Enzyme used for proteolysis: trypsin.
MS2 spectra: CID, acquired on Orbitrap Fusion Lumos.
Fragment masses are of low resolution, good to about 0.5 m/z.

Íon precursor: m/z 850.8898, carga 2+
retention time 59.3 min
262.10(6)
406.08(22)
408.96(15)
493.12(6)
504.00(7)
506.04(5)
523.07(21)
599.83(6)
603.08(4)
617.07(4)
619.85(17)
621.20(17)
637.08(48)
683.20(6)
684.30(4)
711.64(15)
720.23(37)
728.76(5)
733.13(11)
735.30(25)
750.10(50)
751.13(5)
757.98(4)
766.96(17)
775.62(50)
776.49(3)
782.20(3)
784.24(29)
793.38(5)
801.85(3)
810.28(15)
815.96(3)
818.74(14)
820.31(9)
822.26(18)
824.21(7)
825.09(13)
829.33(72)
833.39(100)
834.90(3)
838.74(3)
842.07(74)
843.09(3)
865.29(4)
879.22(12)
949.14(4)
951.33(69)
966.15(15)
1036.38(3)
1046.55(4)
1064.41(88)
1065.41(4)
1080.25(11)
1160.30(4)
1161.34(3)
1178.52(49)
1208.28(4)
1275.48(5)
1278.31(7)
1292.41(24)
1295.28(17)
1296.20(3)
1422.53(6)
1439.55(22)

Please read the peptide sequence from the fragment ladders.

Precursor record: m/z 850.8898 | charge 2+ | neutral mass 1699.765 Da.

The y-ion series, read from the C-terminus, with a start of 19.018 (water plus a proton):
y2 262.10: +243.08 = a gap consistent with D + Q, or E + N, or G + W, or R + S
y3 408.96: +146.86 = a gap consistent with F, or M(+15.99)
y4 523.07: +114.11 = N
y5 637.08: +114.01 = N
y6 750.10: +113.02 = L/I
y7 879.22: +129.12 = E
y8 966.15: +86.93 = S
y9 1080.25: +114.10 = N
y10 1208.28: +128.03 = Q
y11 1295.28: +87.00 = S
Step from the final y ion to the whole peptide (MH+): 405.49 = T with the terminal +304.21

b ladder as read from the N-terminus, with a proton (1.007) as the base:
b1 406.08: +405.07 = T with the terminal +304.21
b2 493.12: +87.04 = S
b3 621.20: +128.08 = Q
b4 735.30: +114.10 = N
b5 822.26: +86.96 = S
b6 951.33: +129.07 = E
b7 1064.41: +113.08 = L/I
b8 1178.52: +114.11 = N
b9 1292.41: +113.89 = N
b10 1439.55: +147.14 = a gap consistent with F, or M(+15.99)
Remaining mass between the last b ion and MH+ - H2O: 243.21 = a gap consistent with D + Q, or E + N, or G + W, or R + S

Result: [TMTpro]-TSQNSELNN<gap 147.14><gap 243.08>, incomplete where a mass is shown. L stands for leucine or isoleucine, which have the same mass.

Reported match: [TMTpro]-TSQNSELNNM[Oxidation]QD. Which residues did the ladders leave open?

147.14: M[Oxidation], 147.035 by calculation
243.08: QD, 243.086 by calculation
Calculated mass 1699.764 Da; observed 1699.765 Da.

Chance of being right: 99%
Peak labels:
| m/z | ion |
|---|---|
| 1064.41 | b7 |
| 842.07 | parent-18^2+ |
| 951.33 | b6 |
| 750.10 | y6 |
| 1178.52 | b8 |
| 637.08 | y5 |
| 735.30 | b4 |
| 1292.41 | b9 |
| 406.08 | b1 |
| 1439.55 | b10 |
| 523.07 | y4 |
| 822.26 | b5 |
| 1295.28 | y11 |
| 621.20 | b3 |
| 408.96 | y3 |
| 966.15 | y8 |
| 879.22 | y7 |
| 733.13 | y6-17 |
| 1080.25 | y9 |
| 1278.31 | y11-17 |
| 262.10 | y2 |
| 1422.53 | b10-17 |
| 493.12 | b2 |
| 751.13 | y6 iso1 |
| 506.04 | y4-17 |
| 1275.48 | b9-17 |
| 603.08 | b3-18 |
| 949.14 | y8-17 |
| 1046.55 | b7-18 |
| 1208.28 | y10 |
| 1065.41 | b7 iso1 |
| 1036.38 | a7 |
| 1296.20 | y11 iso1 |